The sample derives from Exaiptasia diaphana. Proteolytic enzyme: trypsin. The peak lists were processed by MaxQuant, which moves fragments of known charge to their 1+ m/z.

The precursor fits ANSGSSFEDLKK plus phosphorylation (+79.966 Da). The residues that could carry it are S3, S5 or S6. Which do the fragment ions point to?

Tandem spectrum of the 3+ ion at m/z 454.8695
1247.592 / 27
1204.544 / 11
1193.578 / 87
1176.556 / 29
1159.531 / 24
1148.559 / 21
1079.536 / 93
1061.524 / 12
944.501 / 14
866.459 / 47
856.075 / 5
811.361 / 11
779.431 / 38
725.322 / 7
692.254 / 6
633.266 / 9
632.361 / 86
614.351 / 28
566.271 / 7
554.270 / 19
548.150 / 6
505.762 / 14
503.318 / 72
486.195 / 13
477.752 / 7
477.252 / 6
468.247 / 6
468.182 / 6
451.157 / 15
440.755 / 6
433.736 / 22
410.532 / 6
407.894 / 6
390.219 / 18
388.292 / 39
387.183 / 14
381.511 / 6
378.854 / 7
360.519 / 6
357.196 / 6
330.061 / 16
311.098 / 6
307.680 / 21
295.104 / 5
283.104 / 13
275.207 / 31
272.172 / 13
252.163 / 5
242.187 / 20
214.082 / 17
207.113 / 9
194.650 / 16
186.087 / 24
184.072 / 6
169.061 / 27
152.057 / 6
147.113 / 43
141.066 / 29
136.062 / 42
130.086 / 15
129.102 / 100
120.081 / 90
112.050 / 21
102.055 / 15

The assignment to S3 agrees with y8^2 at 477.252 and y9^2 at 505.762, while the assignment to S5 does not. S3 fits y7^2 at 433.736, y9^2 at 505.762 and y7 at 866.459; the alternative, S6, fails to. The modification is placed on S3, which gives ANS(ph)GSSFEDLKK.

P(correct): 95%
What each peak is: y1-H2O = 129.102; y10-H3PO4 = 1079.536; imm F = 120.081; y11-H3PO4 = 1193.578; y5 = 632.361; y4 = 503.318; y7 = 866.459; y1 = 147.113; y3 = 388.292; y6 = 779.431; y2 = 275.207; y5-H2O = 614.351; b2-NH3 = 169.061; b2 = 186.087; y7^2 = 433.736; y5-H2O^2 = 307.680; LK internal = 242.187; y6^2 = 390.219; y3^2 = 194.650; imm E = 102.055; y1-NH3 = 130.086; y9^2 = 505.762; b6-H3PO4 = 486.195; b7-H3PO4 = 633.266; y8^2 M+1 = 477.752; y8^2 = 477.252; y8-H2O^2 = 468.247; y4^2 = 252.163